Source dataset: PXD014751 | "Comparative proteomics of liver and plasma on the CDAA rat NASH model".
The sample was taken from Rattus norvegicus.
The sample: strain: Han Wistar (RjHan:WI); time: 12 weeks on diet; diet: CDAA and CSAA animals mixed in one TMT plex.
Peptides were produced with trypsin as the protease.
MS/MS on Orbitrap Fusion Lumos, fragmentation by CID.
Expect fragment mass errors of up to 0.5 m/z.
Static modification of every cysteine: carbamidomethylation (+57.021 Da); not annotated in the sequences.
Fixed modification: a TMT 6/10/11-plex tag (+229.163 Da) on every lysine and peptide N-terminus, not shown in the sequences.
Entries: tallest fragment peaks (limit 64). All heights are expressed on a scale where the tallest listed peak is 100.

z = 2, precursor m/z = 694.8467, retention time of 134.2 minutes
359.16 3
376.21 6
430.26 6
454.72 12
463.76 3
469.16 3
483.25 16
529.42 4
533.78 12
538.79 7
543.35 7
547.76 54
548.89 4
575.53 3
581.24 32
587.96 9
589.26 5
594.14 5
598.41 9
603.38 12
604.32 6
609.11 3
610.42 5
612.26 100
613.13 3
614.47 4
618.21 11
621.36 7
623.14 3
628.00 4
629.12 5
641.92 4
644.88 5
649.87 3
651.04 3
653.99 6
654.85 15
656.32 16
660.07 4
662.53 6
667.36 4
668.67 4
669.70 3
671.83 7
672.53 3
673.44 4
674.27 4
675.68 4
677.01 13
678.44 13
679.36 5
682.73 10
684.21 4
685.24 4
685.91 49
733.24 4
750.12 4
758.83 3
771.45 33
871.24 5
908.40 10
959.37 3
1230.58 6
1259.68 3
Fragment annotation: 618.21 = y5 | 733.24 = y6 | 959.37 = y8 | 359.16 = b1 | 430.26 = b2 | 543.35 = b3 | 656.32 = b4 | 771.45 = b5 | 908.40 = b6 | 454.72 = b6²⁺ | 483.25 = b7²⁺ | 547.76 = b8²⁺ | 612.26 = b9²⁺ | 603.38 = b9-H2O²⁺ | 685.91 = p-H2O²⁺
Interpretation: EALIDHGEEF - 99%
PTMs: only the fixed ones
Molecular formula: C59[13C]4H94N13[15N]O21
Monoisotopic mass: 1387.6823 Da
Error: -2.4 ppm
Bonds covered: 9 of 9
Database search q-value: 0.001
Observed mass: 1387.679 Da